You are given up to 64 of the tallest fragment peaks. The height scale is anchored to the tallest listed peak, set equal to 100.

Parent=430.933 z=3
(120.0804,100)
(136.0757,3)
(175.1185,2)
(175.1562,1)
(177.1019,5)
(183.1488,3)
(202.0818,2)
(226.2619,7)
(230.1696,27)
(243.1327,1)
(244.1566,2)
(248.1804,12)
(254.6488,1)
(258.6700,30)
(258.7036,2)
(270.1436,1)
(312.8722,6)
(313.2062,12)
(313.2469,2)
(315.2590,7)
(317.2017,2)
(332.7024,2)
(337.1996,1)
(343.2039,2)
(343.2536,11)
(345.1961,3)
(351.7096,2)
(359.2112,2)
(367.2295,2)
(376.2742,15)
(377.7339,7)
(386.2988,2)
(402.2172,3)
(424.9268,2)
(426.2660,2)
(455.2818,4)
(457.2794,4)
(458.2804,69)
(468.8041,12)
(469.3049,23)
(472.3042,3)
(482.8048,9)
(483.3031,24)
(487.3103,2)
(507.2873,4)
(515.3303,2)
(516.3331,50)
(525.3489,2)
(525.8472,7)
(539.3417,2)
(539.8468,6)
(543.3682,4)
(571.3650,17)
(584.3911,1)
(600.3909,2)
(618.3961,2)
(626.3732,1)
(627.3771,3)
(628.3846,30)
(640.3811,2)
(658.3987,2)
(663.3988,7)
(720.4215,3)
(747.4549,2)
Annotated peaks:
120.0804	immonium F
230.1696	cleaved tag
258.6700	y3 2+
315.2590	a1
343.2536	b1
351.7096	y5-H2O 2+
376.2742	y1
424.9268	prec-H2O 3+
458.2804	b2
516.3331	y3
543.3682	a3
571.3650	b3
600.3909	a4
628.3846	b4
663.3988	y4
720.4215	y5
Peptide: [TMT6plex]-IDLGFGT[Dehydrated]K[TMT6plex]
How sure: 0.85
PTMs: a TMT 6/10/11-plex tag on the N-terminus, dehydration on T7 and a TMT 6/10/11-plex tag on K8
Elemental formula: C55[13C]8H101N11[15N]2O15
Monoisotopic mass: 1289.7749 Da
Share of listed intensity explained: 64%
Cleavages seen: 6 of 7
From protein: Protein CIP2A (CIP2A, Q8TCG1)
Residues: 458-465

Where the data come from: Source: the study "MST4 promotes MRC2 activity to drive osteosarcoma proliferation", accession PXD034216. organism=Homo sapiens. Sample details: strain: SaOS-2; material: osteosarcoma cells; tmt mix: MST4 overexpression and empty vector control, three replicates each. Proteins were cut into peptides with trypsin. Instrument and fragmentation method: Orbitrap Fusion, HCD.